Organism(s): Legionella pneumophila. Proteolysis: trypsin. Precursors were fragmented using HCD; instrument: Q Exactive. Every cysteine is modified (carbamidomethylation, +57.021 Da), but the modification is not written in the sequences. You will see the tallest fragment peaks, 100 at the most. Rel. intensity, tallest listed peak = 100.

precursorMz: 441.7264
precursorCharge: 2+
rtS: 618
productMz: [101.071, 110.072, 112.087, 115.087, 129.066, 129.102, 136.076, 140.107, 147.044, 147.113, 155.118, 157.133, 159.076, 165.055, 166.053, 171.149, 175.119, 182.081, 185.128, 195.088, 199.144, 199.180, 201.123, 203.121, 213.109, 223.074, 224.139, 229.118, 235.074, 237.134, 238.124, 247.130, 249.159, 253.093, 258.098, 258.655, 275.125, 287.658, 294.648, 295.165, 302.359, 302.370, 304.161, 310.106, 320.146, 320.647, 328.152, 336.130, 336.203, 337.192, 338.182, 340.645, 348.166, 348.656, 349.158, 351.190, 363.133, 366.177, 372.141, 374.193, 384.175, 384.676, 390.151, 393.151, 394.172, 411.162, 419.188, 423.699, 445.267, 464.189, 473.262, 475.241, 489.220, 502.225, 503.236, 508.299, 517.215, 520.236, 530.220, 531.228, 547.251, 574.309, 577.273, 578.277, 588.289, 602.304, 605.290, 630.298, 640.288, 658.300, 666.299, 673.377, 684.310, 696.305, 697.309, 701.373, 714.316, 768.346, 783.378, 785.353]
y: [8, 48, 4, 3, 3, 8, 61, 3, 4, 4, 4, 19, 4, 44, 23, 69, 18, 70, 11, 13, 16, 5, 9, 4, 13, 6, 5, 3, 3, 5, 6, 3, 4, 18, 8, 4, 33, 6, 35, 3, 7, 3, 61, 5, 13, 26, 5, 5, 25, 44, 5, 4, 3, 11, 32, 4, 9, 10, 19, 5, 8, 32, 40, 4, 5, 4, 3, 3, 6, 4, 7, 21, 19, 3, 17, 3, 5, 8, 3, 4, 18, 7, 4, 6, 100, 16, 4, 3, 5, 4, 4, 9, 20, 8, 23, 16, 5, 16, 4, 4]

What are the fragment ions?
H immonium at 110.072, Y immonium at 136.076, a2 at 171.149, y1 at 182.081, b2 at 199.144, b4(2+) at 237.134, b5(2+) at 294.648, y2 at 295.165, b3 at 336.203, b6(2+) at 351.190, int. HDI at 366.177, int. VHH at 374.193, int. HHD at 390.151, a4 at 445.267, b4 at 473.262, int. VHHD at 489.220, int. HHDI at 503.236, y4 at 547.251, b5 at 588.289, y5-H2O at 666.299, a6 at 673.377, y5 at 684.310, b6 at 701.373, y6 at 783.378

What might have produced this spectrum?
#1 VVHHDIY - very strong, 98%

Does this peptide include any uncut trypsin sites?
No missed sites.

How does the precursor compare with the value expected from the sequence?
We calculate m/z 441.7271, so the error is -1.5 ppm.

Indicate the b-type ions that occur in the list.
b2, b3, b4, b5 and b6.